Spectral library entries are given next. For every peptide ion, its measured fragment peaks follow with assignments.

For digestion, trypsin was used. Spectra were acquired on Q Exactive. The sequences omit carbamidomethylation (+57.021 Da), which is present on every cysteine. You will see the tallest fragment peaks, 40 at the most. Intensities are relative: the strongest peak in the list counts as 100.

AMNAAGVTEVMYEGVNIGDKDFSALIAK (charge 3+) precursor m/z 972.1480
[203.085,30] b2
[210.026,13]
[218.150,32] y2
[231.098,13] TE internal
[257.125,24] NAA internal
[317.128,75] b3
[328.162,21]
[330.167,16] VTE internal
[331.234,20] y3
[343.145,15]
[360.170,14] a4
[388.165,41] b4
[414.181,17]
[467.229,13]
[598.263,19] b7-NH3
[920.467,15] y17++
[920.976,27] y17++ isotope
[985.999,18] y18++
[986.505,33] y18++ isotope
[992.576,13] y9
[1035.537,19] y19++
[1036.036,26] y19++ isotope
[1100.555,23]
[1150.589,39] y21++
[1151.085,100] y21++ isotope
[1164.631,41] y11
[1200.616,23]
[1228.643,31] y23++
[1229.128,82]
[1264.651,50]
[1277.709,13] y12
[1300.162,15]
[1357.180,13]
[1391.761,33] y13
[1547.855,32] y15
[1548.838,31]
[1676.889,16] y16
[1677.896,23] y16 isotope
[1839.960,19] y17
[1970.987,17] y18
Chance of being right: 99%

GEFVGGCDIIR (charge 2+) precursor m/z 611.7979
[86.097,5] imm L/I
[102.055,2] imm E
[120.082,67] imm F
[129.103,3] VG-CO internal
[141.066,4]
[155.083,2]
[157.098,2] VG internal
[159.077,10] a2
[167.056,2]
[169.062,2] b2-H2O
[175.120,9] y1
[186.088,2]
[187.072,26] b2
[210.026,4]
[219.150,25] FV-CO internal
[239.096,4]
[247.145,5] FV internal
[288.204,3] y2
[289.119,4]
[299.064,3]
[306.146,2] a3
[316.131,2] b3-H2O
[334.141,30] b3
[355.071,10]
[356.072,10]
[357.069,9]
[390.107,2] GGCD internal
[401.289,5] y3
[405.215,3]
[445.235,3] y8++
[516.319,2] y4
[646.356,2]
[676.349,4] y5
[711.387,2]
[733.371,15] y6
[773.370,2] y7-NH3
[790.392,100] y7
[824.425,2]
[889.461,28] y8
[1036.531,8] y9
Chance of being right: 99%

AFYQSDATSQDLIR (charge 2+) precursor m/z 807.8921
[120.080,22] imm F
[129.102,9]
[136.076,100] imm Y
[147.113,4]
[175.120,55] y1
[176.020,28]
[178.054,19]
[181.098,33]
[191.119,44] a2
[210.026,55]
[212.042,15]
[219.114,48] b2
[251.982,19]
[292.130,39] YQ internal
[368.192,7]
[377.178,28]
[382.178,15] b3
[385.221,16]
[401.288,10] y3
[500.962,15]
[516.319,9] y4
[608.309,7] y11-H2O++
[608.806,9] y11-NH3++
[613.334,87]
[694.346,34]
[731.410,24] y6
[799.408,10]
[832.453,29] y7
[903.499,34] y8
[1003.473,84]
[1018.521,42] y9
[1105.552,96] y10
[1216.597,21] y11-NH3
[1233.609,27] y11
[1239.623,29]
[1396.678,6] y12
[1441.693,23]
Chance of being right: 99%

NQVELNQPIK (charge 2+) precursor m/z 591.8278
[86.097,7] imm L/I
[87.056,29] a1
[88.040,16]
[115.051,9]
[129.103,8] y1-H2O
[130.087,6] y1-NH3
[132.078,72]
[147.114,20] y1
[167.021,95]
[169.016,14]
[184.073,7]
[209.057,15]
[210.027,12]
[213.005,12]
[214.003,9]
[215.115,6] a2
[226.083,46] b2-NH3
[243.110,100] b2
[249.989,9]
[266.115,7]
[268.000,9]
[279.146,6]
[280.131,9]
[308.125,7]
[325.152,6] b3-NH3
[342.178,22] b3
[357.251,55] y3
[403.527,6]
[416.003,7]
[425.003,20]
[427.002,14]
[468.283,9] y4-NH3
[525.804,12] y9-H2O++
[574.312,8]
[599.354,21] y5
[712.439,31] y6
[823.471,15] y7-H2O
[841.483,76] y7
[940.551,78] y8
[1078.596,9]
Chance of being right: 99%